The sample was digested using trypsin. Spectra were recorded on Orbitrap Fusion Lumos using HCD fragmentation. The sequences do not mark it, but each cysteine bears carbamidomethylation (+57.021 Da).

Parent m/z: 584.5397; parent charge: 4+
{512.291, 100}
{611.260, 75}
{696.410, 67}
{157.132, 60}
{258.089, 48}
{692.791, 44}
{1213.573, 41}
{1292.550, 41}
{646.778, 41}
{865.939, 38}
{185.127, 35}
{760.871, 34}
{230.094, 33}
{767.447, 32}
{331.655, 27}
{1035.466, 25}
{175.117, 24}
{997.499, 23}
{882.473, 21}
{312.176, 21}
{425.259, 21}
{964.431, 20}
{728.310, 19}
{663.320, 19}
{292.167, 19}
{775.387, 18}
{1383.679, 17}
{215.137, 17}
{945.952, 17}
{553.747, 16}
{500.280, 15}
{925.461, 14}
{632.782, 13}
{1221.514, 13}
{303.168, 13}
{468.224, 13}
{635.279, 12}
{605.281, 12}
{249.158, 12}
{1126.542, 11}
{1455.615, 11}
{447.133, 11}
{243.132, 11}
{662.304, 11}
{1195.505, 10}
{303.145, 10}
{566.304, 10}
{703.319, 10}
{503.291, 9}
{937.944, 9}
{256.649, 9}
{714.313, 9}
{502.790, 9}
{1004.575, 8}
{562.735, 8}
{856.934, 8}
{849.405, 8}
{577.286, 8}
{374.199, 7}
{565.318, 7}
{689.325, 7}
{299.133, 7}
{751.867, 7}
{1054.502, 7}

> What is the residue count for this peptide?
21 residues.

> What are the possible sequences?
1. ALYPCPLHGISEDDAIASIHR | 0.99

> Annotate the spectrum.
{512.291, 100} [y4]
{611.260, 75} [?]
{696.410, 67} [y6]
{157.132, 60} [a2]
{258.089, 48} [int(PC)]
{692.791, 44} [?]
{1213.573, 41} [y11]
{1292.550, 41} [?]
{646.778, 41} [?]
{865.939, 38} [y16++]
{185.127, 35} [b2]
{760.871, 34} [y14++]
{230.094, 33} [int(PC-CO)]
{767.447, 32} [y7]
{331.655, 27} [?]
{1035.466, 25} [?]
{175.117, 24} [y1]
{997.499, 23} [y9]
{882.473, 21} [y8]
{312.176, 21} [y2]
{425.259, 21} [y3]
{964.431, 20} [?]
{728.310, 19} [?]
{663.320, 19} [y18+++]
{292.167, 19} [y5++]
{775.387, 18} [?]
{1383.679, 17} [y13]
{215.137, 17} [?]
{945.952, 17} [y17++]
{553.747, 16} [?]
{500.280, 15} [?]
{925.461, 14} [?]
{632.782, 13} [?]
{1221.514, 13} [?]
{303.168, 13} [?]
{468.224, 13} [int(PCPL)]
{635.279, 12} [?]
{605.281, 12} [int(PCPLH)]
{249.158, 12} [?]
{1126.542, 11} [y10]
{1455.615, 11} [?]
{447.133, 11} [int(SEDD)]
{243.132, 11} [?]
{662.304, 11} [int(PCPLHG)]
{1195.505, 10} [?]
{303.145, 10} [?]
{566.304, 10} [y5-NH3]
{703.319, 10} [?]
{503.291, 9} [?]
{937.944, 9} [?]
{256.649, 9} [y4++]
{714.313, 9} [?]
{502.790, 9} [?]
{1004.575, 8} [?]
{562.735, 8} [?]
{856.934, 8} [y16-H2O++]
{849.405, 8} [?]
{577.286, 8} [?]
{374.199, 7} [?]
{565.318, 7} [y5-H2O]
{689.325, 7} [?]
{299.133, 7} [?]
{751.867, 7} [y14-H2O++]
{1054.502, 7} [?]

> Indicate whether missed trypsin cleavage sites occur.
It has none.

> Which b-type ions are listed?
b2.

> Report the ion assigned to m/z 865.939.
m/z 865.939, ion y16++, the last 16 residues (PLHGISEDDAIASIHR), charge 2+.

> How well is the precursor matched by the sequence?
Error in ppm: -5.5 (calculated m/z 584.5429).